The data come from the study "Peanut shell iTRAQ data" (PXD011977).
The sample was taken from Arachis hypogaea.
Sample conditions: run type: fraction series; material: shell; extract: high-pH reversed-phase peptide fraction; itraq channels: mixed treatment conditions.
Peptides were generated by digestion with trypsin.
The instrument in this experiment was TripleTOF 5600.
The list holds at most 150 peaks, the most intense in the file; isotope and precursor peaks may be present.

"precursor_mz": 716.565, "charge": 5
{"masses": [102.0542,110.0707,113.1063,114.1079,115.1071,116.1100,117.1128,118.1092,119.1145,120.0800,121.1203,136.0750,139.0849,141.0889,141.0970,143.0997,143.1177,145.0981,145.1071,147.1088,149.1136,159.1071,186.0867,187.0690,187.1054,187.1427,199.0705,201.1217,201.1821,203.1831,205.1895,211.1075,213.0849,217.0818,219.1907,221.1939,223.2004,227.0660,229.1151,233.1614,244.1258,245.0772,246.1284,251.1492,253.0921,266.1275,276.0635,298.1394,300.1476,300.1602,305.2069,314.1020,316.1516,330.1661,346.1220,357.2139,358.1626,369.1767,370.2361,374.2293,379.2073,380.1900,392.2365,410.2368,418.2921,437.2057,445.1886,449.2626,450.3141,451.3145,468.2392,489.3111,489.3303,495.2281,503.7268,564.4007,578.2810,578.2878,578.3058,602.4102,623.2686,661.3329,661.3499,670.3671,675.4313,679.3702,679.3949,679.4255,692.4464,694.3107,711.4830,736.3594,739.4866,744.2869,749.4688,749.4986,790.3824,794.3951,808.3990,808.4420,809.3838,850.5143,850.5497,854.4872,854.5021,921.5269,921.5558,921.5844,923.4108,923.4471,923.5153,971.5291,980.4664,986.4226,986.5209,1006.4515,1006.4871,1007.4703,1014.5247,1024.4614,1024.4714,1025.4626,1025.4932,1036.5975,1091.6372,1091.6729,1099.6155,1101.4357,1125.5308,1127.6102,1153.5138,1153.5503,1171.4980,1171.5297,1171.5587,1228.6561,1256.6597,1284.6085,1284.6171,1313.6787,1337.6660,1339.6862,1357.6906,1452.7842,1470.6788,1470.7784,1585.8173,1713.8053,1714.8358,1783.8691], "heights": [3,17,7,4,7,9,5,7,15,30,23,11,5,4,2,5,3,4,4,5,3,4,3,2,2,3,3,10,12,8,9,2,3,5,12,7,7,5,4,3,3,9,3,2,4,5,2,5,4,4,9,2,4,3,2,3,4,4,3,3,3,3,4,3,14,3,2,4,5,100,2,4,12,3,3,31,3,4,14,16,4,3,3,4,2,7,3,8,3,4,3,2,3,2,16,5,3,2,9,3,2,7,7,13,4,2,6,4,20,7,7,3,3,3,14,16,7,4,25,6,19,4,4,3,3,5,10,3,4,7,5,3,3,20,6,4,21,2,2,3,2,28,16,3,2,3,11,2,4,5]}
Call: (+304.21)-IALHDC(+57.02)LETIDESLDELHQAYEDIK(+304.21)
Estimated confidence: 99%
Modified residues: an iTRAQ 8-plex tag on the N-terminus, carbamidomethylation on C6 and an iTRAQ 8-plex tag on K25
Chemical formula: C142[13C]14H248N38[15N]2O53S
Cleavages seen: 16 of 24
Fragment ions: y1 451.31, y2 564.40, y3 679.43, y5 971.53, b1 418.29, b2 489.33, b3 602.41, b4 739.49, b4 2+ 370.24, b5 854.50, b6 1014.52, b7 1127.61, b8 1256.66, b9 1357.69, b9 2+ 679.37, b10 1470.78, b11 1585.82, b12 1714.84, y17-NH3 2+ 1153.55, b9-H2O 1339.69, b10-H2O 1452.78, b13-H2O 1783.87, b15-H2O 2+ 1006.49, a7 1099.62, a8 1228.66, internal-ES-H2O 199.07, internal-SL 201.12, internal-ES 217.08, internal-DE-H2O 227.07, internal-ID 229.12, internal-DE 245.08, internal-LH 251.15, internal-HD 253.09, internal-DC(+57.02) 276.06, internal-TID 330.17, internal-LHQ 379.21, internal-ELH 380.19, internal-IDES 445.19, imm(E) 102.05, imm(H) 110.07, imm(Y) 136.08, tag reporter 113.11, tag reporter 114.11, tag reporter 115.11, tag reporter 116.11, tag reporter 117.11, tag reporter 118.11, tag reporter 119.11, tag reporter 121.12
Probably co-isolated: (+304.21)-SGETEDTFIADLSVGLATGQIK(+304.21) (4+, m/z 715.89): b2 449.26, b3 578.31, y6 921.56, b7 1024.46, b8 1171.53, b9 1284.62, b11 1470.68